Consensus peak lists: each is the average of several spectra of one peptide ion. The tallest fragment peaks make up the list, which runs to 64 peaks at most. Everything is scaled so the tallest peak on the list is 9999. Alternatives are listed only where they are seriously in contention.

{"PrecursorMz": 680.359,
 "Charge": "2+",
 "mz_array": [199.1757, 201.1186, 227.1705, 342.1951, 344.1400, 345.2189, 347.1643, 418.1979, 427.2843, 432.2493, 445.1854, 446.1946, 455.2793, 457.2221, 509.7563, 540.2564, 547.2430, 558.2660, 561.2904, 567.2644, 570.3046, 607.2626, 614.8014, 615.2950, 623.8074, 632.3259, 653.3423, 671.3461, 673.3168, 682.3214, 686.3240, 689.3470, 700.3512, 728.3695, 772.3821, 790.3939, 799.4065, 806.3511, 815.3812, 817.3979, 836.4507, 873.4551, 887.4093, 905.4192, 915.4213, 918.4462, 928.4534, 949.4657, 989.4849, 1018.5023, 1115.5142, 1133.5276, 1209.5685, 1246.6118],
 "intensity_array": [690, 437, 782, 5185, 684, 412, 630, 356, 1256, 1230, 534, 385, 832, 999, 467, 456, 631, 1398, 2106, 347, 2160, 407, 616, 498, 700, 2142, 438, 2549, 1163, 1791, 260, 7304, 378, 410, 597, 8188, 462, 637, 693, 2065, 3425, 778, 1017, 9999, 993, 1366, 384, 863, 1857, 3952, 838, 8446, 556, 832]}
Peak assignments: 345.2189: y3 | 432.2493: y4 | 561.2904: y5 | 632.3259: y6 | 689.3470: y7 | 790.3939: y8 | 905.4192: y9 | 1018.5023: y10 | 509.7563: y10^2 | 1133.5276: y11 | 567.2644: y11^2 | 1246.6118: y12 | 623.8074: y12^2 | 227.1705: b2 | 342.1951: b3 | 455.2793: b4 | 570.3046: b5 | 671.3461: b6 | 728.3695: b7 | 799.4065: b8 | 928.4534: b9 | 615.2950: y6-17 | 772.3821: y8-18 | 887.4093: y9-18 | 1115.5142: y11-18 | 558.2660: y11-18^2 | 614.8014: y12-18^2 | 653.3423: b6-18 | 199.1757: a2 | 427.2843: a4 | 344.1400: DLD internal | 445.1854: DLDT internal | 457.2221: LDLD internal
ID: LLDLDTGAESAVR (confidence 0.99)
Molecular formula: C57H98N16O22
Backbone bonds with an ion: 10 of 12

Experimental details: The origin of the sample is Zea mays. Fragmentation was done with CID.